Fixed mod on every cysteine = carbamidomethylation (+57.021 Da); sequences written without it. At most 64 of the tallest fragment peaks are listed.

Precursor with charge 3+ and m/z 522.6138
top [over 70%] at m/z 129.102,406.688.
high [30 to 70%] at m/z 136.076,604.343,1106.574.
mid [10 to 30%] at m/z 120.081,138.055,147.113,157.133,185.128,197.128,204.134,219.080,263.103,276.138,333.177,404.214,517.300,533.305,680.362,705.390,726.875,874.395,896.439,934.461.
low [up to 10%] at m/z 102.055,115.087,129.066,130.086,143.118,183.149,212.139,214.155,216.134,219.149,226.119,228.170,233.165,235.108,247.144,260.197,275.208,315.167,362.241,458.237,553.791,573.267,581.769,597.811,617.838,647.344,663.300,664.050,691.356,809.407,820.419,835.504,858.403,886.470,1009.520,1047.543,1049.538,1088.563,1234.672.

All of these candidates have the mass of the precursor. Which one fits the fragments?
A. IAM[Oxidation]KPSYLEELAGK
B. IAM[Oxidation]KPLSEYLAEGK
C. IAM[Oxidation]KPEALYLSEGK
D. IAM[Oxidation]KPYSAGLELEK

Candidate B. Matched fragment ions of the b and y series: 13 for A, 18 for B, 12 for C and 10 for D.

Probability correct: 0.99
Marked peaks:
  147.11 y1
  204.13 y2
  333.18 y3
  404.21 y4
  517.30 y5
  680.36 y6
  809.41 y7
  896.44 y8
  1009.52 y9
  1106.57 y10
  553.79 y10++
  1234.67 y11
  617.84 y11++
  691.36 y12++
  726.88 y13++
  185.13 b2
  886.47 b8
  1049.54 b9
  129.10 y1-H2O
  130.09 y1-NH3
  315.17 y3-H2O
  1088.56 y10-H2O
  157.13 a2
  102.06 Imm-E
  136.08 Imm-Y